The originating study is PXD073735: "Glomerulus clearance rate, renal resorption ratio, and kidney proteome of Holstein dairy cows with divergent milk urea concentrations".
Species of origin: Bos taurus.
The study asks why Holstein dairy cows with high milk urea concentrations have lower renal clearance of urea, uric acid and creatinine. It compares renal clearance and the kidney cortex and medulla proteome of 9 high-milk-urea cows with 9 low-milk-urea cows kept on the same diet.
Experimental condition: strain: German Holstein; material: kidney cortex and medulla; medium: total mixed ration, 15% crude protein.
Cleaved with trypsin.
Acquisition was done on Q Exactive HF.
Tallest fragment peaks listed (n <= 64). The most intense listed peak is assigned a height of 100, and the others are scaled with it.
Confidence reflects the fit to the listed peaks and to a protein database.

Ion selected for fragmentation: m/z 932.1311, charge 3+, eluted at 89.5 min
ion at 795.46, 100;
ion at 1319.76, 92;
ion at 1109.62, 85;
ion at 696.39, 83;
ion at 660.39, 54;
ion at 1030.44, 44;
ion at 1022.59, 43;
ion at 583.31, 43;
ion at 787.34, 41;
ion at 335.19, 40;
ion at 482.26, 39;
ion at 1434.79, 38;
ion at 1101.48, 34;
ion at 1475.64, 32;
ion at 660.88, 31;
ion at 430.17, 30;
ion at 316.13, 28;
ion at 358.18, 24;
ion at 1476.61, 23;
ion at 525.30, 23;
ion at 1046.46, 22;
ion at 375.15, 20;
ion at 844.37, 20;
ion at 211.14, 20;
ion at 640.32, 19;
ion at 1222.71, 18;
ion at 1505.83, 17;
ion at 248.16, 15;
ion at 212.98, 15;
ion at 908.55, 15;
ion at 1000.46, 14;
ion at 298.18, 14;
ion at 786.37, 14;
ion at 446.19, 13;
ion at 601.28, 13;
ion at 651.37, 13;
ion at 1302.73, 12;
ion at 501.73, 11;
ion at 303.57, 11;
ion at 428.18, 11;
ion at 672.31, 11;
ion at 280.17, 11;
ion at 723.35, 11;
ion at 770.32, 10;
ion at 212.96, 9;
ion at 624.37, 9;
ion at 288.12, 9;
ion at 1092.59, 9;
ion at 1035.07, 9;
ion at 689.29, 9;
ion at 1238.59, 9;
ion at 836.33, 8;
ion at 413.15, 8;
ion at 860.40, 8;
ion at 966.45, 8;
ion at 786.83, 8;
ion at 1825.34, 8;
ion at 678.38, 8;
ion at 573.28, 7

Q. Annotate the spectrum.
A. y(2) at 248.16, y(3) at 335.19, y(4) at 482.26, y(5) at 583.31, y(6) at 696.39, y(7) at 795.46, y(8) at 908.55, y(9) at 1022.59, y(10) at 1109.62, y(11) at 1222.71, y(12) at 1319.76, y(12)^2 at 660.39, y(13) at 1434.79, y(14) at 1505.83, b(2) at 316.13, b(3) at 430.17, b(5) at 640.32, b(6) at 787.34, b(7) at 844.37, b(8) at 1030.44, b(9) at 1101.48, b(13) at 1475.64, y(6)-H2O at 678.38, y(10)-NH3 at 1092.59, y(12)-NH3 at 1302.73, y(12)-H2O^2 at 651.37, b(3)-NH3 at 413.15, b(6)-NH3 at 770.32, b(8)-CH4SO at 966.45, int PL at 211.14, int PLS-H2O at 280.17, int PLS at 298.18, int PLM[Oxidation] at 358.18, int STAD at 375.15, int PLSNL at 525.30, int PLM[Oxidation]GW at 601.28, int PLSNLV at 624.37, int PLM[Oxidation]GWA at 672.31

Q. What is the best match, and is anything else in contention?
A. WENPLM[Oxidation]GWASTADPLSNLVLTFSTK
ID confidence: almost certain

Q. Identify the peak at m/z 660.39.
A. m/z 660.39 represents y(12)^2, namely the last 12 residues (PLSNLVLTFSTK), charge 2+.